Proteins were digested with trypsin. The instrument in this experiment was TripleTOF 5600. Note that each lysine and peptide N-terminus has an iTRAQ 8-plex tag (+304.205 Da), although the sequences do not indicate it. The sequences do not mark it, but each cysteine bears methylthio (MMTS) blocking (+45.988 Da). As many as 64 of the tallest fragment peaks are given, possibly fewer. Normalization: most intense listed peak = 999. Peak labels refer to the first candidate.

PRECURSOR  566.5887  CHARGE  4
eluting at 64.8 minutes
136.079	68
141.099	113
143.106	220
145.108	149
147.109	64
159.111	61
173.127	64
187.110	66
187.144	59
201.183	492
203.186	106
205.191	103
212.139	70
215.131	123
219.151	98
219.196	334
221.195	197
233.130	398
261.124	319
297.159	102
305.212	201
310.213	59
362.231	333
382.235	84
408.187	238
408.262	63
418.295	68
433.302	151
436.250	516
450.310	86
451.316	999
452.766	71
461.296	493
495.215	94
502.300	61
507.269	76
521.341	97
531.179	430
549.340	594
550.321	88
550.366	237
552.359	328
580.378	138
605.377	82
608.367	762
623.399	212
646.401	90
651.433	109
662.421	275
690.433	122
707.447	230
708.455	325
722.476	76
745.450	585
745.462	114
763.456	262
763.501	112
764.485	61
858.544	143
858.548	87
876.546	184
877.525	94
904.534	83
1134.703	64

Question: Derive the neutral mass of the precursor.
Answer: 2262.326 Da, from (m/z − 1.00728) × 4.

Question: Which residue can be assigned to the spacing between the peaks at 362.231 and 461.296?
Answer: Subtraction gives 99.065, which matches the residue mass of valine (V) (99.068).

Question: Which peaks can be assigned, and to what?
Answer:
ion	m/z
cleaved tag	305.212
internal VLP	310.213
b1+	362.231
internal PYF	408.187
a2+	433.302
y1+	451.316
b2+	461.296
y2+	552.359
a3+	580.378
y3-H2O+	605.377
b3+	608.367
y3+	623.399
b4+	707.447
y4+	722.476
b6-H2O+	904.534
b8+	1134.703

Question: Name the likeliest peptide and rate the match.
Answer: GVFVQSVLPYFVATK (prob. 0.99)